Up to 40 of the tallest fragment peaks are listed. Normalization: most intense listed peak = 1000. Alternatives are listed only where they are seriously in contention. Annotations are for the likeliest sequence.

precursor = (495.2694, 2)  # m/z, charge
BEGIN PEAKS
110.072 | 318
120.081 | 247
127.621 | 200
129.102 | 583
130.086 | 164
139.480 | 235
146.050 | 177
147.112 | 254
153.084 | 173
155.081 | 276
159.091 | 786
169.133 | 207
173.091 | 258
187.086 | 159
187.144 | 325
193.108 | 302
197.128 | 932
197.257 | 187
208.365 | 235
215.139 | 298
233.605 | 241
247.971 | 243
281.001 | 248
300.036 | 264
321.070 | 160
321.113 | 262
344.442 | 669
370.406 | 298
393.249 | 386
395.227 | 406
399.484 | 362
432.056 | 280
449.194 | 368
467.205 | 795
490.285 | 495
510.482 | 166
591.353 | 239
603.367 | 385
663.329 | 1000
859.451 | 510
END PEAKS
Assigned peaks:
y1	147.112
y4	490.285
y5	603.367
y6++	395.227
y1-H2O	129.102
y1-NH3	130.086
a2	173.091
immonium W	159.091
Interpretation: EAWITLEK [98%]
Elemental formula: C46H72N10O14
Calculated monoisotopic mass: 988.5229 Da
Share of listed intensity explained: 24%
Protein match: Small ribosomal subunit protein bS1 (rpsA, P0AG69)
Position in protein: 93-100

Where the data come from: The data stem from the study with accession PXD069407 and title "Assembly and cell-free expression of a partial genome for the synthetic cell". Recorded for this sample: material: cell-free expression reaction (PURE system); time: 16 h at 37 °C; extract: tryptic digest. Proteins were cut into peptides with trypsin. Run on Q Exactive.